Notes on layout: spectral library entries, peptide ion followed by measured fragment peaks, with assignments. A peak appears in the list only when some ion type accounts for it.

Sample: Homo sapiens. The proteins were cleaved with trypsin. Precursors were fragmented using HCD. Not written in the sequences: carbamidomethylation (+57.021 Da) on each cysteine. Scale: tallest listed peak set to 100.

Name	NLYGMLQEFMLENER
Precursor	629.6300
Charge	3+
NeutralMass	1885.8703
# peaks
136.076   49 immonium Y;
158.092   19 y1-17;
175.119   71 y1;
189.069   7 int(GM);
200.139   100 a2;
215.139   21 int(LE-28);
217.136   32 int(ML-28);
221.091   19 int(YG);
226.083   15 int(EN-18);
228.135   23 b2;
240.098   10 int(QE-18);
242.150   21 int(LQ);
243.132   15 int(LE);
244.093   17 int(EN);
245.130   17 int(ML);
249.123   9 int(EF-28);
251.122   14 int(FM-28);
258.109   14 int(QE);
277.118   10 int(EF);
279.116   10 int(FM);
287.133   9 y2-17;
302.152   8 int(GML);
304.161   13 y2;
352.131   12 int(YGM);
373.188   10 b3-18;
374.172   9 b3-17;
391.197   16 b3;
401.177   20 y3-17;
418.205   44 y3;
431.189   7 b4-17;
448.221   12 b4;
529.233   11 y4-18;
547.248   45 y4;
579.258   7 b5;
660.331   59 y5;
791.370   38 y6;
938.437   19 y7;
1067.483   8 y8
Certainty: confident, 99%

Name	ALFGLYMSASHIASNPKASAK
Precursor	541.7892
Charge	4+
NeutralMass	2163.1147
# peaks
110.072   9 immonium H;
120.082   94 immonium F;
129.103   71 y1-18;
130.087   9 y1-17;
136.076   55 immonium Y;
143.118   23 int(GL-28);
147.114   14 y1;
157.134   100 a2;
171.113   7 int(GL);
177.103   10 int(FG-28);
185.129   42 b2;
205.098   26 int(FG);
249.161   19 int(LY-28);
277.155   8 int(LY);
287.176   4 y3-18;
305.183   8 y3;
318.183   22 int(LFG);
334.177   15 int(GLY);
376.220   11 y4;
383.168   8 int(SASH);
389.219   8 b4;
484.783   11 y10-18^2+;
485.286   13 y10-18^2+ isotope;
500.595   12 y15^3+;
554.950   21 y16^3+;
555.284   25 y16^3+ isotope;
562.319   21 y11^2+;
592.647   7 y17^3+;
601.370   16 y6;
605.832   15 y12^2+;
611.649   9 y18^3+;
641.351   14 y13^2+;
675.869   8 y14-18^2+;
684.869   81 y14^2+;
741.379   10 y15-18^2+;
741.880   11 y15-17^2+;
750.388   74 y15^2+;
802.441   17 y8;
823.411   6 y16-17^2+;
831.922   62 y16^2+;
873.479   49 y9;
888.467   11 y17^2+;
916.972   17 y18^2+;
917.473   23 y18^2+ isotope;
986.572   19 y10;
1123.620   7 y11
Certainty: confident, 99%